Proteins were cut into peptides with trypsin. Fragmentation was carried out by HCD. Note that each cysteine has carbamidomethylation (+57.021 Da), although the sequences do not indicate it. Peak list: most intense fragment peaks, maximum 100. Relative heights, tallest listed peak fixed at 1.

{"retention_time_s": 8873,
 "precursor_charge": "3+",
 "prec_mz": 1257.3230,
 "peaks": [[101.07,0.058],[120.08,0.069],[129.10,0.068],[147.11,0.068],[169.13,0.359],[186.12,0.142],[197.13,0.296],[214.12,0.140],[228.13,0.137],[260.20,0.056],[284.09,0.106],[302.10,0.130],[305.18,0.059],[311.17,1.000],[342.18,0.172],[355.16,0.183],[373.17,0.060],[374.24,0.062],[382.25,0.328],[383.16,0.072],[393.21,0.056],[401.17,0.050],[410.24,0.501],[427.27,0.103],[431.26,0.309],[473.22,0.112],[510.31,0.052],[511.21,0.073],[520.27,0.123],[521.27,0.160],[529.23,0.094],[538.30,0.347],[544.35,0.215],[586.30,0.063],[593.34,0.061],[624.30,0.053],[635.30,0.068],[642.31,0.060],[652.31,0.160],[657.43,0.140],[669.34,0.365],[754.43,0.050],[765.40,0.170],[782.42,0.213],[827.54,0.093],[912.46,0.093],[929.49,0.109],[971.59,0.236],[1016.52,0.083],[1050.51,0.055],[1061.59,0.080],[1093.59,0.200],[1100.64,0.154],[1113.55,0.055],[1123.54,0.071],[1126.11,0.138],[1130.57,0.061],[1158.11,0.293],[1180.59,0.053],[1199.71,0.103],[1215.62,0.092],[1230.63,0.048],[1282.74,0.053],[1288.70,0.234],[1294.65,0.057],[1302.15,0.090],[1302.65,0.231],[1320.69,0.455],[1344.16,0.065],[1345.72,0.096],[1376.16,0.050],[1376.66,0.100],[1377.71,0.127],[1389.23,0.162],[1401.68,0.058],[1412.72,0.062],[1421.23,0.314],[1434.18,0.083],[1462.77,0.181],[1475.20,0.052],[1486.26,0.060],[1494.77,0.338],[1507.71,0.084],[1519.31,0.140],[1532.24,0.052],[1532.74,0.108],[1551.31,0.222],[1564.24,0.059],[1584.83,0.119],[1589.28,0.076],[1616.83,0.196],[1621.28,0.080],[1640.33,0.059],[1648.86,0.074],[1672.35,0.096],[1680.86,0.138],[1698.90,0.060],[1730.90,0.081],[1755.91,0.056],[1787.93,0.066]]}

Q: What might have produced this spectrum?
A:
1. PVNVQMLFSNPLDEPVRDCVLM[Oxidation]VEGSGLLLGNLK (0.99)

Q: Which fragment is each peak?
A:
  147.11 y1
  260.20 y2
  374.24 y3
  431.26 y4
  544.35 y5
  657.43 y6
  827.54 y8
  971.59 y10
  1100.64 y11
  1199.71 y12
  1093.59 y20^2
  1158.11 y21^2
  1215.62 y22^2
  1320.69 y24^2
  1377.71 y25^2
  1421.23 y26^2
  1494.77 y27^2
  1551.31 y28^2
  1616.83 y29^2
  1680.86 y30^2
  197.13 b2
  311.17 b3
  410.24 b4
  538.30 b5
  669.34 b6
  782.42 b7
  929.49 b8
  1016.52 b9
  1130.57 b10
  129.10 y1-H2O
  1282.74 y13-CH4SO
  1061.59 y20-CH4SO^2
  1126.11 y21-CH4SO^2
  1288.70 y24-CH4SO^2
  1345.72 y25-CH4SO^2
  1389.23 y26-CH4SO^2
  1412.72 y26-NH3^2
  1462.77 y27-CH4SO^2
  1486.26 y27-NH3^2
  1519.31 y28-CH4SO^2
  1584.83 y29-CH4SO^2
  1648.86 y30-CH4SO^2
  1672.35 y30-NH3^2
  393.21 b4-NH3
  521.27 b5-NH3
  652.31 b6-NH3
  765.40 b7-NH3
  912.46 b8-NH3
  1113.55 b10-NH3
  169.13 a2
  382.25 a4
  510.31 a5
  754.43 a7
  186.12 int VN-CO
  214.12 int VN
  228.13 int VQ
  342.18 int NVQ
  373.17 int VEGS
  473.22 int NVQM
  101.07 imm Q
  120.08 imm F

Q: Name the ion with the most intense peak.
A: m/z 311.17 is identified as b3, representing the first 3 residues (PVN), charge 1+.